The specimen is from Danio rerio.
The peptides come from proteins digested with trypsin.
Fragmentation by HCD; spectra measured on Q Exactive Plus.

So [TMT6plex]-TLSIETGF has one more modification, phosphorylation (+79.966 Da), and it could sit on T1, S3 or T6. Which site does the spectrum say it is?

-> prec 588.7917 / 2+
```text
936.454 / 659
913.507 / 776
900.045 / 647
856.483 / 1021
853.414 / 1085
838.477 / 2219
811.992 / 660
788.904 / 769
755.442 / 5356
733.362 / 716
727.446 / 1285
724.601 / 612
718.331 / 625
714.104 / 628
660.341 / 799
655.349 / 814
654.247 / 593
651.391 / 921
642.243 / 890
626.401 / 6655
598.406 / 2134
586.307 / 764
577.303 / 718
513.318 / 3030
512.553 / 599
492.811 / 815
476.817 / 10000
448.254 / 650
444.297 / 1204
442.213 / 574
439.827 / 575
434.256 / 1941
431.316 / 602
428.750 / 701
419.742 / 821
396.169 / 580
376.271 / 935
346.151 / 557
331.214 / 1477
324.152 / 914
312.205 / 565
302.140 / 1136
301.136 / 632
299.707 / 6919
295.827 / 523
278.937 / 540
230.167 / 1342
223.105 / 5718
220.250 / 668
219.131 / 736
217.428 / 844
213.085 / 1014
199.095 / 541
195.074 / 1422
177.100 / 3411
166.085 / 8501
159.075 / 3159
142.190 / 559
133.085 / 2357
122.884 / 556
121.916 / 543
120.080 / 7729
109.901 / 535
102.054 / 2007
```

A fit to b1 at 331.214 and b2 at 444.297 is obtained with S3 and not with T1. Modification at S3 explains y3 at 324.152 and b5 at 853.414; modification at T6 does not. S3 is the modified position, so the peptide reads [TMT6plex]-TLS[Phospho]IETGF.

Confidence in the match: confident, 99%
Annotated peaks: 102.05 imm. E, 120.08 imm. F, 159.08 int TG, 166.09 y1, 223.11 y2, 230.17 intact tag, 324.15 y3, 331.21 b1, 444.30 b2, 513.32 b3-98, 626.40 b4-98, 755.44 b5-98, 853.41 b5, 856.48 b6-98, 913.51 b7-98, 936.45 b6-18